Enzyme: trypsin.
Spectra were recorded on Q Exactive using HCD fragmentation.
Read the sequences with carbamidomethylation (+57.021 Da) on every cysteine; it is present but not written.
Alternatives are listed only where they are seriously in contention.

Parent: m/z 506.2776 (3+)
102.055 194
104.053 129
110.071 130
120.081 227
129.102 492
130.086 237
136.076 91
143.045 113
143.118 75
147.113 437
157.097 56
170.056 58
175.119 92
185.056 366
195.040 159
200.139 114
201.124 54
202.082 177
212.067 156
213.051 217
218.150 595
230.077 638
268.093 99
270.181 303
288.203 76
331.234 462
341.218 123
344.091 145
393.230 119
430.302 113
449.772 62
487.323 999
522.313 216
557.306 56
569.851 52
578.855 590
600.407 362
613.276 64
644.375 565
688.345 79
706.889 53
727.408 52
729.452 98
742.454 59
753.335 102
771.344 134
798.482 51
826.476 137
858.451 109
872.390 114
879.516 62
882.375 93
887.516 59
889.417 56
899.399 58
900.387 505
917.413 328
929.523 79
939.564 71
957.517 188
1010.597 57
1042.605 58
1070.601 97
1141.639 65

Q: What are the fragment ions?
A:
* 487.32 = y5
* 230.08 = b2
* 218.15 = y2
* 578.86 = y11^2
* 644.38 = y12^2
* 900.39 = b8-17
* 129.10 = y1-18
* 331.23 = y3
* 147.11 = y1
* 600.41 = y6
* 917.41 = b8
* 270.18 = internal IGV
* 130.09 = y1-17
* 213.05 = b2-17
* 522.31 = y10^2
* 102.06 = Imm-E
* 202.08 = a2
* 212.07 = b2-18
* 344.09 = b3-17
* 771.34 = b7-17
* 104.05 = Imm-M
* 341.22 = internal GVLA
* 200.14 = y2-18
* 430.30 = y4
* 729.45 = y7
* 613.28 = b5-17
* 887.52 = y9
* 899.40 = b8-18
* 889.42 = a8
* 157.10 = internal GV
* 201.12 = y2-17
* 569.85 = y11-18^2

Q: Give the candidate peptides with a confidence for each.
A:
#1 DNMLRGTEIGVLAK, probability 0.99

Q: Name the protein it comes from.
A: GTP:AMP phosphotransferase AK3, mitochondrial (AK3, Q9UIJ7), residues 44 to 57.

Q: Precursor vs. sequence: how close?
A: Using the theoretical m/z of 506.2766, one obtains an error of +2.0 ppm.